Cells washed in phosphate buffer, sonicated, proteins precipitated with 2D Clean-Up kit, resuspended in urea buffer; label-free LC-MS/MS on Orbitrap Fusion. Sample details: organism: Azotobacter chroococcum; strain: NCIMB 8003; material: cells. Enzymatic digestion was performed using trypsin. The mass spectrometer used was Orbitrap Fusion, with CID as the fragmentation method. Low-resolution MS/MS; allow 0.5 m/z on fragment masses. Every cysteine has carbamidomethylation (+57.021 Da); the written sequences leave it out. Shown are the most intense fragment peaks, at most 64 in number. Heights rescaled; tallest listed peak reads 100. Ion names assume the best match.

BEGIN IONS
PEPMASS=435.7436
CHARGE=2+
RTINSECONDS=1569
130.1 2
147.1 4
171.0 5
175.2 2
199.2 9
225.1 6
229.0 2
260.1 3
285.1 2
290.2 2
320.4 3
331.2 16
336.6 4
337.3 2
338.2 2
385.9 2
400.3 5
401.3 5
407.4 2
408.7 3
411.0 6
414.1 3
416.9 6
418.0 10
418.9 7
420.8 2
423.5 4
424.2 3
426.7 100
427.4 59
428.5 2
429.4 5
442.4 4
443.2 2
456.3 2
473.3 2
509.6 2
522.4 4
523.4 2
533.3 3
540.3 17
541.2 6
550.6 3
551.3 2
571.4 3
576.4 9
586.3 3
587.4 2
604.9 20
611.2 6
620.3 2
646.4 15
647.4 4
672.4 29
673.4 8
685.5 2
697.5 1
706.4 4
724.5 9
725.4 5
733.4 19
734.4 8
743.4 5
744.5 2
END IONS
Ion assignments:
- 147.1: y1
- 260.1: y2
- 331.2: y3
- 533.3: y5
- 646.4: y6
- 733.4: y7
- 225.1: b2
- 540.3: b5
- 611.2: b6
- 724.5: b7
- 706.4: b7-H2O
- 426.7: p-H2O^2+
- 541.2: b5 isotope
- 647.4: y6 isotope
- 725.4: b7 isotope
- 734.4: y7 isotope
Peptide call: HSLSDAIK
Confidence: near certain
Modifications: none | Elemental formula: C37H63N11O13 | Mass error: +13.7 ppm | Matched intensity: 46% | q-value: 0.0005 | Order not fixed by the main ion series: S4-D5